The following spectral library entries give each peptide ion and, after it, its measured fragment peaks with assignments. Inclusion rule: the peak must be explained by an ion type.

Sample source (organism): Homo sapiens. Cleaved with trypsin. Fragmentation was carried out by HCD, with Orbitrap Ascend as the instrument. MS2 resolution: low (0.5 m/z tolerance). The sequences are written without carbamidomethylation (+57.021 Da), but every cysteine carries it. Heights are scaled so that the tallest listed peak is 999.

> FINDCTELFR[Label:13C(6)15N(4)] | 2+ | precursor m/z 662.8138
185.2 165 y1+
233.1 534 a2+
445.2 166 y3+
490.3 69 b4+
574.4 96 y4+
653.6 85 precursor-H2O++
675.5 136 y5+
835.4 322 y6+
862.5 67 b7-H2O+
950.5 245 y7+
1047.5 92 y8-NH3+
1064.5 999 y8+
1065.3 90 y8+ iso1
Confidence: 0.99

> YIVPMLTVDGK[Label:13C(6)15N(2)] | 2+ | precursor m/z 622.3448
155.0 113 y1+
249.1 762 a2+
277.2 581 b2+
434.6 382 y8++
527.2 222 y5+
640.3 179 y6+
699.4 599 b6-H2O+
700.4 223 b6-H2O+ iso1
771.4 178 y7+
868.5 999 y8+
967.6 282 y9+
Confidence: 0.99

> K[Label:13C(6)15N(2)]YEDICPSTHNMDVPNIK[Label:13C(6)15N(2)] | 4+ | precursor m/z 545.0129
155.2 111 y1+
454.2 156 y12+++
479.3 488 y4+
538.3 232 y9++
578.4 154 y5+
589.2 150 y10++
611.3 85 b10-H2O++
632.3 203 y11++
657.4 675 b5+
680.9 999 y12++
693.4 83 y6+
789.4 75 a6+
938.5 108 y8+
1075.5 81 y9+
Confidence: 0.99

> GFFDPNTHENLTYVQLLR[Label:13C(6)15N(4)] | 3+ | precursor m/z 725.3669
177.1 621 a2+
185.1 96 y1+
205.1 139 b2+
411.2 155 y3+
539.4 276 y4+
638.5 286 y5+
698.4 135 y11++
748.9 101 y12++
801.5 382 y6+
806.2 150 y13++
845.7 238 y14-H2O++
854.5 999 y14++
902.6 453 y7+
903.5 159 y7+ iso1
912.1 229 y15++
985.6 231 y16++
1015.7 122 y8+
1129.7 362 y9+
1258.7 329 y10+
1395.8 161 y11+
1496.8 82 y12+
Confidence: 0.99